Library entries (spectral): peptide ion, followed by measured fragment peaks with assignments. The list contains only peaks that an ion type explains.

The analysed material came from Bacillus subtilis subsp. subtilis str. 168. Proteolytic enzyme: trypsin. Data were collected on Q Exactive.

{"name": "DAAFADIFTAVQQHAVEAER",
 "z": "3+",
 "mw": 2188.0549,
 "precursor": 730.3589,
 "masses": [120.082, 159.077, 175.120, 187.072, 191.119, 201.124, 219.114, 229.118, 258.110, 300.157, 334.141, 375.197, 405.179, 504.241, 583.804, 603.315, 674.351, 811.410, 939.472, 1067.531, 1166.600, 1237.633, 1338.676, 1485.749, 1713.865, 1784.911],
 "heights": [46, 56, 10, 100, 16, 7, 18, 8, 87, 9, 21, 9, 24, 5, 15, 5, 12, 29, 12, 24, 15, 33, 40, 42, 29, 29],
 "ion": ["imm F", "a2+", "y1+", "b2+", "internal AF-CO", "internal DI-CO", "internal AF", "internal DI", "b3+", "internal ADI", "internal FAD", "y3+", "b4+", "y4+", "y10++", "y5+", "y6+", "y7+", "y8+", "y9+", "y10+", "y11+", "y12+", "y13+", "y15+", "y16+"]}
Probability correct: 99%

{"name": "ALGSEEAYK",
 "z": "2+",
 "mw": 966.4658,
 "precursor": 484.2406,
 "masses": [129.103, 130.087, 136.076, 147.113, 157.134, 185.129, 292.166, 310.177, 381.212, 403.150, 510.258, 726.322, 783.352],
 "heights": [12, 5, 18, 10, 100, 18, 4, 11, 9, 2, 4, 5, 45],
 "ion": ["y1-H2O+", "y1-NH3+", "imm Y", "y1+", "a2+", "b2+", "y2-H2O+", "y2+", "y3+", "internal GSEE", "y4+", "y6+", "y7+"]}
Probability correct: 99%

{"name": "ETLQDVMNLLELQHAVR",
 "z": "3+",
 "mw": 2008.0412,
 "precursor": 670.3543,
 "masses": [101.072, 104.053, 110.072, 175.120, 203.103, 213.086, 231.097, 326.173, 345.225, 482.281, 610.343, 723.424, 852.470, 965.553],
 "heights": [55, 20, 100, 69, 19, 51, 25, 26, 21, 43, 22, 41, 85, 80],
 "ion": ["imm Q", "imm M", "imm H", "y1+", "a2+", "b2-H2O+", "b2+", "b3-H2O+", "y3+", "y4+", "y5+", "y6+", "y7+", "y8+"]}
Probability correct: 99%

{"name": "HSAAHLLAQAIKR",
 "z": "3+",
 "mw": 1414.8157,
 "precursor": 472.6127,
 "masses": [110.072, 175.119, 225.097, 252.619, 367.172, 487.338, 504.227, 615.397, 686.432, 799.505],
 "heights": [100, 38, 7, 24, 16, 9, 19, 8, 28, 22],
 "ion": ["imm H", "y1+", "b2+", "b5++", "b4+", "y4+", "b5+", "y5+", "y6+", "y7+"]}
Probability correct: 99%

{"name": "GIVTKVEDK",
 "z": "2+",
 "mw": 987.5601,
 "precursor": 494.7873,
 "masses": [129.102, 130.087, 143.118, 147.113, 171.113, 262.139, 270.180, 391.180, 472.244, 490.251, 618.346, 719.389, 818.457],
 "heights": [34, 14, 100, 21, 41, 16, 8, 5, 4, 7, 6, 18, 22],
 "ion": ["y1-H2O+", "y1-NH3+", "a2+", "y1+", "b2+", "y2+", "b3+", "y3+", "y4-H2O+", "y4+", "y5+", "y6+", "y7+"]}
Probability correct: 99%

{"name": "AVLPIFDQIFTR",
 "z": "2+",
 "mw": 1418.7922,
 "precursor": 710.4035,
 "masses": [120.081, 143.118, 171.113, 183.149, 211.144, 423.239, 536.314, 664.385, 926.473, 1136.601],
 "heights": [26, 49, 90, 100, 48, 14, 11, 21, 63, 63],
 "ion": ["imm F", "a2+", "b2+", "internal LP-CO", "internal LP", "y3+", "y4+", "y5+", "y7+", "y9+"]}
Probability correct: 99%